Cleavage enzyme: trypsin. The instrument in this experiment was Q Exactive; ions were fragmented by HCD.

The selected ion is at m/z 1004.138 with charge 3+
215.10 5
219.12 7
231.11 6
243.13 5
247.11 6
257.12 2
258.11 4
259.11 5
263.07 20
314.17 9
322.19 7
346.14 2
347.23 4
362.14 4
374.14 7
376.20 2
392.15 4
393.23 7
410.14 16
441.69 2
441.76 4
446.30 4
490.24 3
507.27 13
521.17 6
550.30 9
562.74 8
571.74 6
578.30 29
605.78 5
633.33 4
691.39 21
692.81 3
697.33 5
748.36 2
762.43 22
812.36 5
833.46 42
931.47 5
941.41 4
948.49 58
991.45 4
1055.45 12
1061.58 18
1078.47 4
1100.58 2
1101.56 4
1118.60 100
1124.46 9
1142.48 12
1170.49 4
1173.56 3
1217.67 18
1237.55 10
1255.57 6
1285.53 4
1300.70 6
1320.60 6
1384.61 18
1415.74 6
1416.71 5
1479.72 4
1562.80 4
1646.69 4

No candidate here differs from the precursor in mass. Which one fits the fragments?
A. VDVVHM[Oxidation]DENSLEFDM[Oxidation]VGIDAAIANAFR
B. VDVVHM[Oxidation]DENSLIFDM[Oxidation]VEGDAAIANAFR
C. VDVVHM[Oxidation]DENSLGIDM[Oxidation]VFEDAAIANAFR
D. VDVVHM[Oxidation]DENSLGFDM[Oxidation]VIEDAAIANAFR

VDVVHM[Oxidation]DENSLEFDM[Oxidation]VGIDAAIANAFR (A). How many b and y ions does each candidate match? 25 for A, 19 for B, 18 for C and 18 for D.

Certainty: 0.99
Fragment annotation:
1118.60	y11
948.49	y9
833.46	y8
578.30	y5
762.43	y7
691.39	y6
263.07	int. M[Oxidation]D
1061.58	y10
1384.61	b12
1217.67	y12
410.14	int. FDM[Oxidation]
507.27	y4
1142.48	b10
1055.45	b9
1237.55	b11-18
1124.46	b10-18
314.17	b3
550.30	b5
562.74	b10-18^2+
219.12	int. M[Oxidation]V-28
322.19	y2
393.23	y3
374.14	int. EFD-18
1415.74	y14-64
571.74	b10^2+
1255.57	b11
247.11	int. M[Oxidation]V
1300.70	y13-64
697.33	b6
812.36	b7
243.13	int. LE
215.10	b2
931.47	y9-17
258.11	int. DAA
1646.69	b14
991.45	b9-64
1479.72	y14
941.41	b8
1562.80	y15-64
362.14	int. DM[Oxidation]V
1101.56	y11-17
392.15	int. EFD
633.33	b6-64
692.81	b12^2+
490.24	y4-17
748.36	b7-64
1100.58	y11-18
376.20	y3-17
257.12	int. ANA